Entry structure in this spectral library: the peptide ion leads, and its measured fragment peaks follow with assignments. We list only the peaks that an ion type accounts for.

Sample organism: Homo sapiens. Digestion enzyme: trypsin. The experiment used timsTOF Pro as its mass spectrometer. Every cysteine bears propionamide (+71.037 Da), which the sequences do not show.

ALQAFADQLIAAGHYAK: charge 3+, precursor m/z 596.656
266.127 3% <int. AGH>
313.190 6% <b3>
315.131 7% <int. ADQ>
337.162 11% <int. AAGH>
347.173 3% <int. QAF>
357.179 5% <int. DQL>
358.153 7% <int. GHY>
381.214 11% <y3>
405.180 7% <int. AFAD>
418.210 3% <int. QAFA>
429.190 12% <int. AGHY>
462.201 5% <int. FADQ>
472.277 7% <y9++>
518.272 13% <y4>
531.291 8% <b5>
575.294 30% <y5>
602.331 5% <b6>
629.336 5% <y12++>
646.328 34% <y6>
689.361 13% <a7>
699.352 6% <b7-H2O>
700.328 4% <b7-NH3>
717.367 100% <b7>
738.397 5% <y14++>
830.455 54% <y8>
845.417 5% <b8>
943.540 25% <y9>
958.502 5% <b9>
1054.565 9% <b10-NH3>
1071.593 7% <b10>
1186.619 5% <y11>
1404.721 6% <y13>
Confidence in the match: firm, 99%